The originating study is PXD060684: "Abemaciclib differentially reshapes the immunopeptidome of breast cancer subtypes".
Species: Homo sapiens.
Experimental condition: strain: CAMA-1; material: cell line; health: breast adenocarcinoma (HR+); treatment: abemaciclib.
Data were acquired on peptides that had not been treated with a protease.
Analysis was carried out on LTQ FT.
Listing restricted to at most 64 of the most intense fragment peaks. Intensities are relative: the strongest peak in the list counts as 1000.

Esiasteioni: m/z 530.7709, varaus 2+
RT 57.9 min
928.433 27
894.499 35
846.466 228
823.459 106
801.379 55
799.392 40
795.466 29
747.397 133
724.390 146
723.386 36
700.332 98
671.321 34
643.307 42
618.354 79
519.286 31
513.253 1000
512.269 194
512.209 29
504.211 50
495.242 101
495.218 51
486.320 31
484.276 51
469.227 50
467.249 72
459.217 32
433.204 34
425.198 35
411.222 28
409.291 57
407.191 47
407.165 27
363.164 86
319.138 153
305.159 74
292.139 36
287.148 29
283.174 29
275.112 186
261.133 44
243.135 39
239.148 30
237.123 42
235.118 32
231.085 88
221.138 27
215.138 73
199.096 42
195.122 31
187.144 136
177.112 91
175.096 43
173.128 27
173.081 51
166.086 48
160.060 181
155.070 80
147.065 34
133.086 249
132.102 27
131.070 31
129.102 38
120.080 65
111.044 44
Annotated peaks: {"y1": 132.102, "y2-NH3": 243.135, "b4": 504.211, "b6": 700.332, "b7": 801.379}
Proposed sequence: KEMDPVTQL
Reliability: 90%
Modifications: none
Chemical formula: C45H77N11O16S
Calculated monoisotopic mass: 1059.5270 Da
Error: +0.2 ppm
Share of listed intensity explained: 5%
Backbone bonds with an ion: 4 of 8
From protein: CD166 antigen (ALCAM, Q13740)
Protein's organism: Homo sapiens
Precursor neutral mass: 1059.527 Da
Residues whose order the peaks leave open: K1-D4, P5-V6